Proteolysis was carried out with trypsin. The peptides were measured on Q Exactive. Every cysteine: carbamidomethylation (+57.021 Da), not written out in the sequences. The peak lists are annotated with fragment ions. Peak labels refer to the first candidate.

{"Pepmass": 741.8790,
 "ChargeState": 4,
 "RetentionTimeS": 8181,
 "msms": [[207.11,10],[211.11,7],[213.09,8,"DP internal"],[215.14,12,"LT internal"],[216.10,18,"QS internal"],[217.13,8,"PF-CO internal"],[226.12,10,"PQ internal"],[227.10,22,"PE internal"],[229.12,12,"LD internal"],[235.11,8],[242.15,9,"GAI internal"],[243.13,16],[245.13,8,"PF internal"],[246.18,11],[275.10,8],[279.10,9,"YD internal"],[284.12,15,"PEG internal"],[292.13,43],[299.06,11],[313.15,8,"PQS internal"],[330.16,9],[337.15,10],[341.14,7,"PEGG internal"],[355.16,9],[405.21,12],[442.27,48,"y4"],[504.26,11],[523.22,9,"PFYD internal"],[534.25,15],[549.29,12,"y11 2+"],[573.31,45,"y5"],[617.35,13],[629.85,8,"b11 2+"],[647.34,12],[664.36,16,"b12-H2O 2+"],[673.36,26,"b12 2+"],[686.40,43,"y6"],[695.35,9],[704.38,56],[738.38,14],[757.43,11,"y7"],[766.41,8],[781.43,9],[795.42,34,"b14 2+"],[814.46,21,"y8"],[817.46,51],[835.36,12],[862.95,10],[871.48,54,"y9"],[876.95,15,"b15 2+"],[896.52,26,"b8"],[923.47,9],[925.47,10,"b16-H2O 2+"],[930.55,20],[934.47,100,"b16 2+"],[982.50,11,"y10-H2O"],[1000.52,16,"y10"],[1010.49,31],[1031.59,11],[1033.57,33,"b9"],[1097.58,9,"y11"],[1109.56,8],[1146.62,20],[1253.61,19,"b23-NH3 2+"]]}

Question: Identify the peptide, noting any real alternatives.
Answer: {"IRPLTSLDHPQSPFYDPEGGAIMPVAR": "high"}

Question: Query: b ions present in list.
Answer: b8, b9, b11, b12, b14, b15 and b16.

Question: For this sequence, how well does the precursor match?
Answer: m/z (calc) = 741.8814; error = -3.2 ppm.

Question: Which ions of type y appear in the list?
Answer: y4, y5, y6, y7, y8, y9, y10 and y11.